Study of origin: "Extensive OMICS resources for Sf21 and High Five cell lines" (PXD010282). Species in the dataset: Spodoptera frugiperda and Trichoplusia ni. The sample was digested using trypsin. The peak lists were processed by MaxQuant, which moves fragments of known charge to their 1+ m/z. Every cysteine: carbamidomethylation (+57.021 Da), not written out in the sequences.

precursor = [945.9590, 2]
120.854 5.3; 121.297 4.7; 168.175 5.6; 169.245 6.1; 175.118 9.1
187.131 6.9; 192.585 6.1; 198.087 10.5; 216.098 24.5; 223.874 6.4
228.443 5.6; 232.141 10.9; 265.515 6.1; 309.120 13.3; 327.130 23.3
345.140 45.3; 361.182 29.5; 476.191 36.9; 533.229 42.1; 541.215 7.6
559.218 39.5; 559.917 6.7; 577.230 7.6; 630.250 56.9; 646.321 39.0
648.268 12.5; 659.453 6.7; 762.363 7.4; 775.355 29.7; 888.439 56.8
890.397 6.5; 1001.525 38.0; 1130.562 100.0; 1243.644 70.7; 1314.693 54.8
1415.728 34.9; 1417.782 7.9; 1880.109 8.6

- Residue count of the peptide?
  Residues: 17.

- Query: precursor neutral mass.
  That works out to 1889.903 Da: (m/z − 1.00728) × 2.

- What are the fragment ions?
  175.118 y1, 198.087 int(SQ-H2O), 216.098 int(SQ), 232.141 y2, 327.130 b3-H2O, 345.140 b3, 361.182 y3, 533.229 y5, 559.218 b5-H2O, 577.230 b5, 630.250 b6-H2O, 646.321 y6, 648.268 b6, 775.355 y7, 888.439 y8, 890.397 b8, 1001.525 y9, 1130.562 y10, 1243.644 y11, 1314.693 y12, 1415.728 b13

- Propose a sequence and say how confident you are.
  #1 (ac)-SSQMTAIELLELGDEGR	confident, 99%